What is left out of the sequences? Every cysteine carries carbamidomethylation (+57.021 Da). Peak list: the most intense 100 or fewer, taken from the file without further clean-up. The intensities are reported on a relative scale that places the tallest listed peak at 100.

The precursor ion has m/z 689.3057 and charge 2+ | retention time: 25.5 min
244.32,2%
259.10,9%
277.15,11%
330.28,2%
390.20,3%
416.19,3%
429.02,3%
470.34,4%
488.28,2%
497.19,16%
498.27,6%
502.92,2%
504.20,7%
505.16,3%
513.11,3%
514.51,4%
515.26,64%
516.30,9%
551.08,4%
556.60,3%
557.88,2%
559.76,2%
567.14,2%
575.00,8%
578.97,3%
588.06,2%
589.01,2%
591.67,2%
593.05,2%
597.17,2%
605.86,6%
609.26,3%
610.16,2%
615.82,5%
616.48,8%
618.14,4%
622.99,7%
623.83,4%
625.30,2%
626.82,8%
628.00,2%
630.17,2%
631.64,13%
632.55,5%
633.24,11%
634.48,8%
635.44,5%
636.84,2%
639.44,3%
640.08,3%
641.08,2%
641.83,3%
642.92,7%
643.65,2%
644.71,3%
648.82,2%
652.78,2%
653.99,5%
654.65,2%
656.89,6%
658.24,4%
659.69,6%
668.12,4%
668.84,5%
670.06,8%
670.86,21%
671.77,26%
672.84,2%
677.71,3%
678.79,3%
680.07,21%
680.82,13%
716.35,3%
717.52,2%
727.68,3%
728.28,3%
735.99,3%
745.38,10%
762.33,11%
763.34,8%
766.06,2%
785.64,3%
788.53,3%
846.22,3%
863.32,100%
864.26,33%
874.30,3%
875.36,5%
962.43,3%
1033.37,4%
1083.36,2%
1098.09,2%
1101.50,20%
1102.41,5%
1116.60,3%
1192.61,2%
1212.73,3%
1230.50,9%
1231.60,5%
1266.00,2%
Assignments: 277.15 -> y2 +EE; 390.20 -> y3 +I; 504.20 -> y4 +N; 633.24 -> y5 +E; 762.33 -> y6 +E; 863.32 -> y7 +T; 962.43 -> y8 +V; 416.19 -> b4; 515.26 -> b5 +V; 745.38 -> b7 +TE; 874.30 -> b8 +E; 1101.50 -> b10 +NI; 1230.50 -> b11 +E; 259.10 -> y2-18; 497.19 -> b5-18; 728.28 -> b7-17; 680.07 -> p-18^2+; 505.16 -> y4 13C; 516.30 -> b5 13C; 864.26 -> y7 13C; 1102.41 -> b10 13C; 1231.60 -> b11 13C
Candidate: NTEAVTEENIEE
Match confidence: almost certain
PTMs: none
Theoretical neutral mass: 1376.5943 Da
Precursor mass error: +1.8 ppm
Intensity explained: 52%
Bonds covered: 8 of 11
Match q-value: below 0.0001
Observed mass: 1376.597 Da

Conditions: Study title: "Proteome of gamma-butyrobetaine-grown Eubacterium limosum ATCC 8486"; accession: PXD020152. Sampled organism(s): Eubacterium limosum. Sample details: strain: ATCC 8486; genome: CP019962.1; material: cells; treatment: gamma-butyrobetaine as growth substrate; dose: 50 mM; medium: defined anaerobic low salt medium. The proteins were cleaved with trypsin. Spectra from Orbitrap Fusion. Fragment tolerance: 0.5 m/z.